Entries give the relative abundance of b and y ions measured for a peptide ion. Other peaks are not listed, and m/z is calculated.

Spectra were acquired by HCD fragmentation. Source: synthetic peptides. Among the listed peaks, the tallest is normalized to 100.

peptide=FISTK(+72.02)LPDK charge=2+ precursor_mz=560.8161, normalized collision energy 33
[147.113,13.9] <y(1)>
[261.160,15.3] <b(2)>
[262.140,5.6] <y(2)>
[348.192,3.0] <b(3)>
[359.193,73.4] <y(3)>
[387.224,2.1] <y(6)²⁺>
[472.277,15.0] <y(4)>
[672.393,7.6] <y(5)>
[773.440,6.4] <y(6)>
[860.472,100.0] <y(7)>
[973.556,6.0] <y(8)>

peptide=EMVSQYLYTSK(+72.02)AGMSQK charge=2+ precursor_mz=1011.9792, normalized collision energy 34
[147.113,18.8] <y(1)>
[261.090,92.7] <b(2)>
[275.171,7.8] <y(2)>
[360.159,24.9] <b(3)>
[362.203,52.0] <y(3)>
[493.244,22.9] <y(4)>
[550.265,83.6] <y(5)>
[621.302,100.0] <y(6)>
[821.419,24.9] <y(7)>
[908.451,68.7] <y(8)>
[1009.498,87.2] <y(9)>
[1172.562,93.3] <y(10)>
[1285.646,54.2] <y(11)>
[1448.709,32.5] <y(12)>
[1663.800,17.9] <y(14)>

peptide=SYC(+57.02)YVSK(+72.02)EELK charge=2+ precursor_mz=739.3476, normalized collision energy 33
[147.113,69.8] <y(1)>
[251.103,41.1] <b(2)>
[260.197,21.9] <y(2)>
[389.239,24.3] <y(3)>
[518.282,27.5] <y(4)>
[718.398,23.7] <y(5)>
[805.430,100.0] <y(6)>
[904.499,73.7] <y(7)>
[1067.562,47.9] <y(8)>

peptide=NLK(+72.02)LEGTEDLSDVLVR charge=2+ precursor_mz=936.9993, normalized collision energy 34
[175.119,32.6] <y(1)>
[228.134,15.3] <b(2)>
[274.187,6.5] <y(2)>
[387.271,10.6] <y(3)>
[428.250,100.0] <b(3)>
[486.340,35.9] <y(4)>
[541.334,7.4] <b(4)>
[601.367,4.8] <y(5)>
[688.399,17.6] <y(6)>
[801.483,32.5] <y(7)>
[916.510,17.9] <y(8)>
[1045.552,17.9] <y(9)>
[1146.600,12.6] <y(10)>
[1185.600,6.7] <b(10)>
[1203.622,75.5] <y(11)>
[1332.664,71.0] <y(12)>
[1445.748,61.6] <y(13)>
[1645.864,11.5] <y(14)>

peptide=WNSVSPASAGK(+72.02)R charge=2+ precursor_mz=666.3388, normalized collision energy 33
[175.119,10.7] <y(1)>
[301.130,20.5] <b(2)>
[379.711,6.2] <y(7)²⁺>
[388.162,11.0] <b(3)>
[423.227,1.7] <y(8)²⁺>
[432.257,5.2] <y(3)>
[503.294,4.6] <y(4)>
[573.299,1.2] <y(11)²⁺>
[574.262,0.9] <b(5)>
[590.326,8.2] <y(5)>
[661.363,7.5] <y(6)>
[758.416,88.2] <y(7)>
[845.448,100.0] <y(8)>
[944.516,22.8] <y(9)>
[1031.548,54.2] <y(10)>
[1145.591,17.7] <y(11)>
[1157.559,1.0] <b(11)>

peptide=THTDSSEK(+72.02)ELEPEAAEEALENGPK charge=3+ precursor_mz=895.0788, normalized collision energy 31
[147.113,46.8] <y(1)>
[151.097,3.2] <y(3)²⁺>
[239.114,40.7] <b(2)>
[244.166,38.0] <y(2)>
[301.187,18.6] <y(3)>
[415.230,22.8] <y(4)>
[455.188,36.5] <b(4)>
[479.709,8.0] <b(8)²⁺>
[493.743,4.8] <y(9)²⁺>
[544.231,41.3] <b(9)²⁺>
[544.273,56.0] <y(5)>
[600.773,18.9] <b(10)²⁺>
[677.828,61.1] <y(13)²⁺>
[728.394,54.2] <y(7)>
[742.349,13.6] <y(14)²⁺>
[758.295,37.6] <b(7)>
[857.436,41.5] <y(8)>
[863.413,21.4] <y(16)²⁺>
[958.411,48.2] <b(8)>
[963.471,9.9] <y(17)²⁺>
[986.479,71.5] <y(9)>
[1057.516,33.3] <y(10)>
[1071.508,14.0] <y(19)²⁺>
[1087.454,100.0] <b(9)>
[1172.537,5.3] <y(21)²⁺>
[1200.538,47.0] <b(10)>
[1220.535,6.1] <b(22)²⁺>
[1257.596,10.8] <y(12)>
[1329.580,61.5] <b(11)>
[1354.649,79.9] <y(13)>
[1483.691,3.1] <y(14)>
[1555.676,9.6] <b(13)>

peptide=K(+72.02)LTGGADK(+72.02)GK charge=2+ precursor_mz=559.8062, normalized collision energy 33
[147.113,5.5] <y(1)>
[204.134,5.4] <y(2)>
[314.207,17.3] <b(2)>
[404.250,17.2] <y(3)>
[415.255,13.8] <b(3)>
[519.277,5.9] <y(4)>
[529.298,0.9] <b(5)>
[590.314,2.8] <y(5)>
[600.335,1.2] <b(6)>
[647.336,10.5] <y(6)>
[704.357,32.0] <y(7)>
[715.362,0.6] <b(7)>
[805.405,100.0] <y(8)>
[918.489,16.9] <y(9)>

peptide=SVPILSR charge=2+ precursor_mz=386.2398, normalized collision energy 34
[175.119,47.4] <y(1)>
[187.108,9.2] <b(2)>
[262.151,12.2] <y(2)>
[293.190,20.5] <y(5)²⁺>
[375.235,100.0] <y(3)>
[488.319,85.4] <y(4)>
[585.372,84.8] <y(5)>

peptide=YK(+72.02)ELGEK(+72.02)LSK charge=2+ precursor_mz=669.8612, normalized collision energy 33
[147.113,10.2] <y(1)>
[234.145,12.9] <y(2)>
[347.229,12.7] <y(3)>
[364.187,51.5] <b(2)>
[493.229,32.2] <b(3)>
[547.345,17.1] <y(4)>
[588.330,6.8] <y(9)²⁺>
[606.313,2.6] <b(4)>
[676.388,5.7] <y(5)>
[733.409,50.0] <y(6)>
[792.377,1.2] <b(6)>
[846.493,51.4] <y(7)>
[975.536,100.0] <y(8)>
[1175.652,14.2] <y(9)>

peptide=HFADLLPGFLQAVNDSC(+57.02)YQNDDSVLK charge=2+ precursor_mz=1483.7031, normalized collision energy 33
[147.113,10.6] <y(1)>
[260.197,18.9] <y(2)>
[285.135,60.7] <b(2)>
[356.172,12.1] <b(3)>
[446.297,14.2] <y(4)>
[471.199,84.4] <b(4)>
[561.324,15.8] <y(5)>
[584.283,86.3] <b(5)>
[697.367,100.0] <b(6)>
[790.394,13.3] <y(7)>
[851.441,5.8] <b(8)>
[918.453,6.5] <y(8)>
[998.509,13.5] <b(9)>
[1081.516,11.0] <y(9)>
[1111.594,15.0] <b(10)>
[1310.689,7.0] <b(12)>
[1328.579,14.4] <y(11)>
[1409.758,5.9] <b(13)>
[1443.606,7.3] <y(12)>
[1557.649,15.7] <y(13)>

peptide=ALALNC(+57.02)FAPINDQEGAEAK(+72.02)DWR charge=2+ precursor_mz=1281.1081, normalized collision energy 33
[175.119,24.1] <y(1)>
[185.128,35.3] <b(2)>
[256.166,34.9] <b(3)>
[361.198,100.0] <y(2)>
[476.225,15.9] <y(3)>
[483.293,10.9] <b(5)>
[676.341,13.3] <y(4)>
[747.378,24.8] <y(5)>
[876.421,8.5] <y(6)>
[947.458,4.5] <y(7)>
[1004.480,24.7] <y(8)>
[1133.522,13.5] <y(9)>
[1261.581,20.9] <y(10)>
[1376.608,8.6] <y(11)>
[1490.651,16.3] <y(12)>
[1700.787,60.0] <y(14)>
[1771.825,8.0] <y(15)>

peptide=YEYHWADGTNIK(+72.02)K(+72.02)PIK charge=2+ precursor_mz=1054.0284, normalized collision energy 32
[147.113,23.7] <y(1)>
[260.197,7.0] <y(2)>
[293.113,3.5] <b(2)>
[357.250,100.0] <y(3)>
[456.177,2.3] <b(3)>
[557.366,34.6] <y(4)>
[593.235,47.8] <b(4)>
[619.249,2.4] <b(10)²⁺>
[757.482,17.9] <y(5)>
[779.315,47.5] <b(5)>
[826.444,38.4] <y(13)²⁺>
[850.352,23.3] <b(6)>
[875.907,1.4] <b(13)²⁺>
[907.975,26.1] <y(14)²⁺>
[965.379,26.5] <b(7)>
[972.497,9.0] <y(15)²⁺>
[984.609,4.3] <y(7)>
[1022.400,6.0] <b(8)>
[1085.656,1.0] <y(8)>
[1123.448,0.9] <b(9)>
[1142.678,38.5] <y(9)>
[1237.491,2.4] <b(10)>
[1257.705,19.0] <y(10)>
[1328.742,47.2] <y(11)>
[1514.821,30.3] <y(12)>
[1550.691,3.5] <b(12)>
[1651.880,3.0] <y(13)>
[1750.807,15.1] <b(13)>

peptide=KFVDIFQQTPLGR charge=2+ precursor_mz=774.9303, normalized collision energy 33
[175.119,83.3] <y(1)>
[232.140,10.0] <y(2)>
[276.171,26.9] <b(2)>
[375.239,19.6] <b(3)>
[442.277,44.9] <y(4)>
[490.266,28.5] <b(4)>
[543.325,20.5] <y(5)>
[603.350,15.7] <b(5)>
[671.383,24.2] <y(6)>
[799.442,38.7] <y(7)>
[946.510,100.0] <y(8)>
[1006.536,10.4] <b(8)>
[1059.595,52.3] <y(9)>
[1107.583,57.2] <b(9)>
[1174.621,89.0] <y(10)>
[1273.690,65.1] <y(11)>
[1420.758,36.8] <y(12)>

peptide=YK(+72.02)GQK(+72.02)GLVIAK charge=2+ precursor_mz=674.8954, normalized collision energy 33
[147.113,23.6] <y(1)>
[218.150,29.2] <y(2)>
[331.234,17.8] <y(3)>
[364.187,34.1] <b(2)>
[421.208,5.5] <b(3)>
[430.302,10.9] <y(4)>
[549.267,3.6] <b(4)>
[593.364,8.9] <y(10)²⁺>
[600.408,20.8] <y(6)>
[749.383,4.4] <b(5)>
[800.524,23.1] <y(7)>
[806.404,5.3] <b(6)>
[919.488,6.2] <b(7)>
[928.583,6.5] <y(8)>
[985.604,100.0] <y(9)>
[1018.557,3.6] <b(8)>
[1185.720,3.5] <y(10)>